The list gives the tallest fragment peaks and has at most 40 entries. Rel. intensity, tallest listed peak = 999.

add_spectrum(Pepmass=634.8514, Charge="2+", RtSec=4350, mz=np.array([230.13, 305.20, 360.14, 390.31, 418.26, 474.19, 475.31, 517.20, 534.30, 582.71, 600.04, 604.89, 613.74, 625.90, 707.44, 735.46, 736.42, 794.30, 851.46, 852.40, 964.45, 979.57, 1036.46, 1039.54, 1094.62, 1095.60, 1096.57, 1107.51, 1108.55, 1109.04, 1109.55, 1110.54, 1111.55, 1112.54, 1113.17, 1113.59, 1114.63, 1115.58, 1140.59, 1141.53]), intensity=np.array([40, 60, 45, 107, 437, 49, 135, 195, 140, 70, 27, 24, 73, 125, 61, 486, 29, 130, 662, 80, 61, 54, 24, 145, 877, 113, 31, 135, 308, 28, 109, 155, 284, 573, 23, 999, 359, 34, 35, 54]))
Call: [TMTpro]-LGPYPFDR
Reliability: 0.99
Also possible: none
Modifications: a TMTpro tag on the N-terminus | Formula: C54[13C]7H90N12[15N]2O15 | Mass error: -0.2 ppm | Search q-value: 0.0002 | Protein match: Aminopeptidase N (KY5_1178, A0A291Q3X4) | Protein's organism: Streptomyces formicae | Neutral mass: 1267.688 Da | Order not fixed by the main ion series: P3-Y4, P5-F6
Interpreted peaks: 534.30 is y4, 794.30 is y6, 851.46 is y7, 418.26 is b1, 475.31 is b2, 735.46 is b4, 979.57 is b6, 1094.62 is b7, 517.20 is y4-NH3, 390.31 is a1, 707.44 is a4, 625.90 is p-H2O^2+, 736.42 is b4 isotope, 852.40 is y7 isotope, 1095.60 is b7 isotope

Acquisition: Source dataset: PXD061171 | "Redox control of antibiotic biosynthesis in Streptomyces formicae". The sample derives from Streptomyces formicae. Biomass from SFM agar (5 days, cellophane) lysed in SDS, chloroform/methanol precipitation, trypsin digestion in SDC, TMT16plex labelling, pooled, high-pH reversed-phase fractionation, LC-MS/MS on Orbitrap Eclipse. Sample details: material: whole-cell biomass; medium: SFM agar; time: 5 days growth. The protease used was trypsin. MS2 spectra: CID, acquired on Orbitrap Eclipse. Low-resolution MS/MS; allow 0.5 m/z on fragment masses.